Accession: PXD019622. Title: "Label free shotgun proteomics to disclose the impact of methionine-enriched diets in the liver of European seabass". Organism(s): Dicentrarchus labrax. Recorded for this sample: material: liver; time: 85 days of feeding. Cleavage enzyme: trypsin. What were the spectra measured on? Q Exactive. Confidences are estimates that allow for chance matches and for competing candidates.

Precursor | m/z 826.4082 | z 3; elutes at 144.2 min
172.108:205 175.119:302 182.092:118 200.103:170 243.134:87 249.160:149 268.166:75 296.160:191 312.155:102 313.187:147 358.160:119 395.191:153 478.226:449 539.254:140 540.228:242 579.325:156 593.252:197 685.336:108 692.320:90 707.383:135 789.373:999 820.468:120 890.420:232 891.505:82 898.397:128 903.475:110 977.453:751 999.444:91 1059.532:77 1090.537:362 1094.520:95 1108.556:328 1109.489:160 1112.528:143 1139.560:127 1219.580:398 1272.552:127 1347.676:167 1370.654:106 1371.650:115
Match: QALEDMLDTLKEISTPVDTSDR (0.99)
Modified residues: none
Elemental formula: C103H173N27O41S
Calculated monoisotopic mass: 2476.2003 Da
Intensity explained: 78%
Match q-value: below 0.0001
Protein: T-complex protein 1 subunit gamma (cct3, A0A8P4GF24)
Measured neutral mass: 2476.203 Da
Peak annotations: y7 789.373, y9 977.453, y4 478.226, y11 1219.580, y10 1090.537, y1 175.119, b5-NH3 540.228, y8 890.420, a2 172.108, y5 593.252, b3-NH3 296.160, b2 200.103, y12 1347.676, y7++ 395.191, b3 313.187, b10-H2O 1112.528, b8-H2O 898.397, y20++ 1139.560, int(LED) 358.160, b2-H2O 182.092, b12-NH3 iso1 1371.650, b12-H2O++ 685.336, b12-NH3 1370.654, int(PVD) 312.155, b9-H2O 999.444, y6 692.320, int(LE) 243.134